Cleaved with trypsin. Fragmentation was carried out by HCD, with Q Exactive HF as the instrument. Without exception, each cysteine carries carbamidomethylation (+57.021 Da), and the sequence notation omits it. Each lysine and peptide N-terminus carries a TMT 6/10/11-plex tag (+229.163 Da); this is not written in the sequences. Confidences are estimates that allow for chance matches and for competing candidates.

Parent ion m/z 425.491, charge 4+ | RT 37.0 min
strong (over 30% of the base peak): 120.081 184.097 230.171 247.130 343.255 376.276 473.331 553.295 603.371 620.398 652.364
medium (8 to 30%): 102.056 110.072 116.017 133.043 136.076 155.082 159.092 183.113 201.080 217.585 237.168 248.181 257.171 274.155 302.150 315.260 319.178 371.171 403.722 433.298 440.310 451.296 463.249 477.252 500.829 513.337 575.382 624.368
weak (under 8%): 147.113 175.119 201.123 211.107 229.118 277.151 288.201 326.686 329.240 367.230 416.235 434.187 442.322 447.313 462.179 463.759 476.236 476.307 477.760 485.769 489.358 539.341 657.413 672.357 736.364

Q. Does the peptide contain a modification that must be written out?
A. No modification to report.

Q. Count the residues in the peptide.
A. It contains 11 residues.

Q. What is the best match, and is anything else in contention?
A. {"GEHVPGFCLPK": "99%"}

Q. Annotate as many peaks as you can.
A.
102.06: E immonium
110.07: H immonium
120.08: F immonium
133.04: C(cam) immonium
230.17: whole tag
237.17: y2^2
277.15: b3^2
302.15: int. PGF
326.69: b4^2
376.28: y1
403.72: b6^2
416.24: b2
462.18: int. PGFC
473.33: y2
477.25: b7^2
553.30: b3
624.37: a4
652.36: b4

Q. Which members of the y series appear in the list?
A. y1 and y2.